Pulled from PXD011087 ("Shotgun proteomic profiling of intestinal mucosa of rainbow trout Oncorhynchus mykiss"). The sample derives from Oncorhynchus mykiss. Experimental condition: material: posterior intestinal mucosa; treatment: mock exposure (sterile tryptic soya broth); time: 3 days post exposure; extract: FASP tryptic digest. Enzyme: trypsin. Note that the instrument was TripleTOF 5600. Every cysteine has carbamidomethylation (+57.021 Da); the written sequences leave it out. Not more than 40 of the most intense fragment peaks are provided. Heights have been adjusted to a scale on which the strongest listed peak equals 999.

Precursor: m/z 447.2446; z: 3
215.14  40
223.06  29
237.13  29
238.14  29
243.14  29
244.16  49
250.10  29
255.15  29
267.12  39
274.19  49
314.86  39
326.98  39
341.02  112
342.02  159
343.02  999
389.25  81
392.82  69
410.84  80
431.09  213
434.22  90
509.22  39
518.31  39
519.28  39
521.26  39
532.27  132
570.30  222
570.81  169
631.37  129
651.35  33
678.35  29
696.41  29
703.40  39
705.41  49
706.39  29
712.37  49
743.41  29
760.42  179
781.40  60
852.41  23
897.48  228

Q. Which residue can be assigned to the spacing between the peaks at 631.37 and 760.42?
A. Between the peaks lies a gap of 129.05, matching glutamate (E), for which the residue mass is 129.04.

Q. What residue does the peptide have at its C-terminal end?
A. Residue: arginine (R).

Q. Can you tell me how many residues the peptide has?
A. It has 11 residues.

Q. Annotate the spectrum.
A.
y3	389.25
y9(2+)	570.30
y5	631.37
y6	760.42
y7	897.48

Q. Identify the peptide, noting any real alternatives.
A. TVLEHELETIR, probability 99%

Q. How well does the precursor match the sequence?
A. The m/z calculates to 447.2454, so the error is -1.8 ppm.